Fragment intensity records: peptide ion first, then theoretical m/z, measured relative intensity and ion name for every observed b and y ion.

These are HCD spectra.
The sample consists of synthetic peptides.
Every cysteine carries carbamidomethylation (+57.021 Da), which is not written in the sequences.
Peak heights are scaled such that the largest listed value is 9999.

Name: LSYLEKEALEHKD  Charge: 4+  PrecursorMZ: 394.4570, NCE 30
134.045 = 4855 (y1+) | 201.123 = 1400 (b2+) | 262.140 = 3435 (y2+) | 399.199 = 3589 (y3+) |
485.254 = 5253 (y8++) | 528.241 = 2673 (y4+) | 549.775 = 3589 (y9++) | 606.313 = 9999 (b5+) |
606.317 = 9999 (y10++) | 641.325 = 1665 (y5+) | 687.849 = 2196 (y11++) | 712.362 = 2312 (y6+) |
841.405 = 2510 (y7+) | 969.500 = 1273 (y8+)

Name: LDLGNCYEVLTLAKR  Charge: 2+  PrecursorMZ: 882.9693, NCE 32
175.119 = 9999 (y1+) | 229.118 = 2402 (b2+) | 303.214 = 1523 (y2+) | 374.251 = 2400 (y3+) |
487.335 = 2341 (y4+) | 513.267 = 1953 (b5+) | 588.383 = 5131 (y5+) | 626.840 = 1531 (y10++) |
701.467 = 6738 (y6+) | 712.372 = 3745 (y12++) | 768.914 = 4277 (y13++) | 800.535 = 5024 (y7+) |
826.427 = 2043 (y14++) | 929.578 = 7851 (y8+) | 1092.641 = 8022 (y9+) | 1252.672 = 6889 (y10+) |
1366.715 = 2820 (y11+) | 1423.736 = 4948 (y12+)

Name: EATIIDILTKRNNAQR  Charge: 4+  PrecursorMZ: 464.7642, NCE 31
175.119 = 525 (y1+) | 201.087 = 458 (b2+) | 302.135 = 143 (b3+) | 303.178 = 84 (y2+) |
329.853 = 137 (y8+++) | 367.548 = 759 (y9+++) | 374.215 = 124 (y3+) | 379.704 = 300 (y6++) |
405.242 = 2666 (y10+++) | 415.219 = 21 (b4+) | 443.585 = 3193 (y11+++) | 443.752 = 1012 (y7++) |
481.279 = 9999 (y12+++) | 488.258 = 76 (y4+) | 494.276 = 5244 (y8++) | 518.974 = 1477 (y13+++) |
528.303 = 49 (b5+) | 550.818 = 5825 (y9++) | 552.657 = 535 (y14+++) | 602.300 = 151 (y5+) |
607.360 = 4416 (y10++) | 664.873 = 9892 (y11++) | 721.415 = 4963 (y12++) | 777.957 = 362 (y13++)

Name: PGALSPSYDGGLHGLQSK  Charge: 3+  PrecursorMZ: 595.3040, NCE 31
147.113 = 3064 (y1+) | 155.081 = 3798 (b2+) | 226.119 = 6176 (b3+) | 234.145 = 1534 (y2+) |
335.188 = 821 (y6++) | 339.203 = 2203 (b4+) | 362.203 = 659 (y3+) | 426.235 = 1969 (b5+) |
448.751 = 2588 (y9++) | 532.309 = 2091 (y5+) | 587.796 = 1786 (y11++) | 610.320 = 462 (b7+) |
631.312 = 797 (y12++) | 669.368 = 1819 (y6+) | 679.839 = 9999 (y13++) | 723.355 = 6533 (y14++) |
779.897 = 1412 (y15++) | 815.415 = 1977 (y16++) | 839.473 = 581 (y8+) | 843.926 = 1683 (y17++) |
888.410 = 643 (b9+) | 896.495 = 1003 (y9+) | 1011.522 = 1576 (y10+) | 1261.617 = 530 (y12+) |
1358.670 = 647 (y13+)

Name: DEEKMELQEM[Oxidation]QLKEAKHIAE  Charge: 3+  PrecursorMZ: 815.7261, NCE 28
148.060 = 1179 (y1+) | 219.098 = 2535 (y2+) | 245.077 = 9731 (b2+) | 374.119 = 4538 (b3+) |
469.241 = 5308 (y4+) | 502.214 = 1495 (b4+) | 502.224 = 1495 (b8++) | 633.255 = 4132 (b5+) |
657.348 = 3309 (y11++) | 668.373 = 2219 (y6+) | 762.297 = 3094 (b6+) | 785.898 = 2113 (y13++) |
797.415 = 4519 (y7+) | 842.440 = 5268 (y14++) | 875.382 = 2314 (b7+) | 889.403 = 1893 (b14++) |
906.962 = 7270 (y15++) | 925.510 = 3416 (y8+) | 972.482 = 9999 (y16++) | 988.969 = 3587 (b16++) |
1003.440 = 1892 (b8+)